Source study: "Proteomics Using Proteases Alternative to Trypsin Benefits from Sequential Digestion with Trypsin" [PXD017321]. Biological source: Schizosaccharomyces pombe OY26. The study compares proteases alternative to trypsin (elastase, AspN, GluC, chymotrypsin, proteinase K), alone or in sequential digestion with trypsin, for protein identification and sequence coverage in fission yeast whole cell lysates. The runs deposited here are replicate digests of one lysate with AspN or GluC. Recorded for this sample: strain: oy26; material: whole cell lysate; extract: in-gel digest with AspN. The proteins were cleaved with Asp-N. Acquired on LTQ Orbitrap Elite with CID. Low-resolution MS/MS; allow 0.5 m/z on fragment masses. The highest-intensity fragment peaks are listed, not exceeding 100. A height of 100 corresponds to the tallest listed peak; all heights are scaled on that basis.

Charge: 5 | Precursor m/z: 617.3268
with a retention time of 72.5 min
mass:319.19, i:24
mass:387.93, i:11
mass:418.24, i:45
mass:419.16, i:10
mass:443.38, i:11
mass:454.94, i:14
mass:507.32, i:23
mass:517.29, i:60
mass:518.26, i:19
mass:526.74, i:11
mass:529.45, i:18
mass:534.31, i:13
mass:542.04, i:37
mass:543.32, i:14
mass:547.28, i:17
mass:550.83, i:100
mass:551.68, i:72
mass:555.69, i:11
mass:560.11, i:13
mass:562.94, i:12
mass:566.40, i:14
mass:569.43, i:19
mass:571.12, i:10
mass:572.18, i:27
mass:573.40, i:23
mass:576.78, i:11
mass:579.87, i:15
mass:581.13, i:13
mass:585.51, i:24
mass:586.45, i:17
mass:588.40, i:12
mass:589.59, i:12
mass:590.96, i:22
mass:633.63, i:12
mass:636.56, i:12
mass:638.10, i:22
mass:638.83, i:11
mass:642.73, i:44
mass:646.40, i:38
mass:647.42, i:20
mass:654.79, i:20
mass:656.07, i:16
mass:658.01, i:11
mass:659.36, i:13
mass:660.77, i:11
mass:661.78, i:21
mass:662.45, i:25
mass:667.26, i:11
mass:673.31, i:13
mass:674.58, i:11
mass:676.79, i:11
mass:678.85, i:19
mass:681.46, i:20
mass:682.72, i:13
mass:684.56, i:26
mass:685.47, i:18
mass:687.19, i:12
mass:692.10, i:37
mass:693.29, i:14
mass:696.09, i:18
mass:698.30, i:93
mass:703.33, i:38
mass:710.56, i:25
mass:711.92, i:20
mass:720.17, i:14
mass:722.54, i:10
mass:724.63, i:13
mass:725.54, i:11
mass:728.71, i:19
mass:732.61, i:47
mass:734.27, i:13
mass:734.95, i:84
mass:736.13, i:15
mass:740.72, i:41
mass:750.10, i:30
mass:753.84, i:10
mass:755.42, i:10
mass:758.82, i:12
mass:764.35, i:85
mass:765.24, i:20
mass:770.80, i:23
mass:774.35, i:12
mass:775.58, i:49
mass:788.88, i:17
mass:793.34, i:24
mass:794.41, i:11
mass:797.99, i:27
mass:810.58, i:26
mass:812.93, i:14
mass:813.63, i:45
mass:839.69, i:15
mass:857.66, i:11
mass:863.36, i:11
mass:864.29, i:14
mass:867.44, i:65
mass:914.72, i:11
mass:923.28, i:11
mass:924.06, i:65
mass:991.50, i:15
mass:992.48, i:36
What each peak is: y10^2+ (550.83), y20^3+ (764.35), y5 (517.29), y13^2+ (732.61), y4 (418.24), y19^3+ (740.72), y6 (646.40), b12^2+ (703.33), b9 (992.48), b14^2+ (810.58), b7 (793.34), y3 (319.19), y6 iso1 (647.42), y5 iso1 (518.26), y15^2+ (839.69), y7 (774.35), b7 iso1 (794.41), y4 iso1 (419.16), b13^2+ (753.84)
First choice: DIRGSYTAQFEHTIILHPTQKEVVSRG (very high)
Chemical formula: C136H216N40O42
Calculated monoisotopic mass: 3081.5996 Da
Mass error: -0.6 ppm
Matched intensity: 28%
Bonds covered: 12 of 26
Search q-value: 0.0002
Protein: Methionine aminopeptidase 2 (fma2, O60085)
Residues: 397-423
Measured neutral mass: 3081.598 Da
Order taken from the database: D1-T7, F10-H12, I15-H17, P18-Q20, S25-G27